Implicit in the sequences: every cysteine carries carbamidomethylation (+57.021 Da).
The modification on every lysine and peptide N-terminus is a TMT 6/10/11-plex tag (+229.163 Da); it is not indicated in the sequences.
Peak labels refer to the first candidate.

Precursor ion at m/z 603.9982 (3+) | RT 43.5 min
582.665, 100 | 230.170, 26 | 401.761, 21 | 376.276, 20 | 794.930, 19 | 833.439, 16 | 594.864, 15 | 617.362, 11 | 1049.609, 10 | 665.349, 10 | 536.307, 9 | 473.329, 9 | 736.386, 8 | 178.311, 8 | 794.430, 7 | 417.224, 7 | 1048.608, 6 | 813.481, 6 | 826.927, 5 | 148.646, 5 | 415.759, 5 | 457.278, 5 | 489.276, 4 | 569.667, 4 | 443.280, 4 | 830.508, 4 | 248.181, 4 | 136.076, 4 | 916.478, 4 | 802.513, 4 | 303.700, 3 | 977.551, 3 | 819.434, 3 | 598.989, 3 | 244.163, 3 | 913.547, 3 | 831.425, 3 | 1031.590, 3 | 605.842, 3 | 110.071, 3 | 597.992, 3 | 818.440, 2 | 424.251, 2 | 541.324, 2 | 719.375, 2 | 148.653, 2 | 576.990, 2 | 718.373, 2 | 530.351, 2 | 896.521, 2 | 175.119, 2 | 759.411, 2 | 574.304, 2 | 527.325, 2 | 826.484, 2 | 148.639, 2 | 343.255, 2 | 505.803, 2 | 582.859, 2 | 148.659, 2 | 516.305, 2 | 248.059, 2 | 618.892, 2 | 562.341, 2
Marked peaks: y1 376.276, y2 536.307, y3 665.349, y4 736.386, y5 833.439, y5(2+) 417.224, b2(2+) 244.163, b5 830.508, b5(2+) 415.759, b6 977.551, b6(2+) 489.276, y4-H2O 718.373, y6-CH4SO 916.478, b3-NH3 617.362, b5-NH3 813.481, b6-CH4SO 913.547, a5 802.513, precursor-CH4SO(3+) 582.665, precursor-H2O(3+) 597.992, tag ion 230.170
Proposed sequence: TRFPVM[Oxidation]PAECK
Match confidence: high
Alternatives: n/a
Mods: oxidation on M6 | Molecular formula: C74[13C]8H134N18[15N]2O21S2 | Intensity explained: 56% | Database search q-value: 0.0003 | Observed mass: 1808.973 Da

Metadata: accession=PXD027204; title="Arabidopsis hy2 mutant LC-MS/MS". Taxonomy: Arabidopsis thaliana. Sample conditions: strain: Col-4; material: seedlings; genotype: wild type; medium: half-strength Murashige and Skoog, 1% sucrose, agar; fraction: 5. The proteins were cleaved with trypsin. Tandem mass spectra were obtained on Orbitrap Fusion Lumos by means of HCD fragmentation.